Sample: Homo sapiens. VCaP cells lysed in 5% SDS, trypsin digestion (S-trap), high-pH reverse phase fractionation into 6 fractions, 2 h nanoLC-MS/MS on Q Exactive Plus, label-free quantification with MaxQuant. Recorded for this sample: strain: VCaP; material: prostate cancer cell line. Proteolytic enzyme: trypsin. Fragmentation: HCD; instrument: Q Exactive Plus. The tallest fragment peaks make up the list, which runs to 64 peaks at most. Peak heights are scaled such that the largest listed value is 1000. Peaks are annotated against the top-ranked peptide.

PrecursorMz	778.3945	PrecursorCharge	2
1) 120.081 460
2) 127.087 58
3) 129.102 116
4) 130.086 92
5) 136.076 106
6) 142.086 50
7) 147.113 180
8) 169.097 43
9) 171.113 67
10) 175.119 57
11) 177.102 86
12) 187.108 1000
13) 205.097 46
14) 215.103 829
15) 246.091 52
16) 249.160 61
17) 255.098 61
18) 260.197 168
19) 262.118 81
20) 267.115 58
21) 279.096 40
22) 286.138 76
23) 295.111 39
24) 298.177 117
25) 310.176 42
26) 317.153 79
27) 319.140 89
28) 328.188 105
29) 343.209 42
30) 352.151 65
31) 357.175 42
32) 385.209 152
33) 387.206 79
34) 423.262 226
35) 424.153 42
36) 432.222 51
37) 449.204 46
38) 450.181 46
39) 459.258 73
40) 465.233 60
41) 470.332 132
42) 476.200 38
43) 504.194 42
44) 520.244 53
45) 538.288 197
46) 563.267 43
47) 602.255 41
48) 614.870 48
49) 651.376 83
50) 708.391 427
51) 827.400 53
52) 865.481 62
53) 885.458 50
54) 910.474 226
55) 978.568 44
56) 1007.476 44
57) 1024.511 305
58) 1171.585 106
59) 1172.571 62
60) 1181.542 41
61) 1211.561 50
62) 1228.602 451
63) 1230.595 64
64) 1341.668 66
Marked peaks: 147.113 y1 +K, 260.197 y2 +L, 423.262 y3 +Y, 538.288 y4 +D, 651.376 y5 +L, 708.391 y6 +G, 910.474 y8 +MA, 1024.511 y9 +N, 1171.585 y10 +F, 1228.602 y11 +G, 215.103 b2 +DV, 328.188 b3 +I, 385.209 b4 +G, 129.102 y1-H2O, 130.086 y1-NH3, 1007.476 y9-NH3, 310.176 b3-H2O, 187.108 a2, 171.113 internal-IG, 177.102 internal-GF-CO, 205.097 internal-GF, 246.091 internal-NM, 262.118 internal-FN, 279.096 internal-DY, 286.138 internal-GLD, 319.140 internal-GFN, 357.175 internal-AGLD, 432.222 internal-IGFN, 449.204 internal-GLDY, 450.181 internal-GFNM, 120.081 imm F, 136.076 imm Y
Assignment: DVIGFNMAGLDYLK - 0.99
Modified residues: none
Chemical formula: C71H110N16O21S
Calculated monoisotopic mass: 1554.7752 Da
Precursor error: -0.5 ppm
Backbone bonds with an ion: 11 of 13
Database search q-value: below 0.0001
From protein: WD repeat-containing protein 3 (WDR3, Q9UNX4)
Taxon: Homo sapiens
Neutral mass: 1554.774 Da
Order not shown by the fragments: D1-V2, M7-A8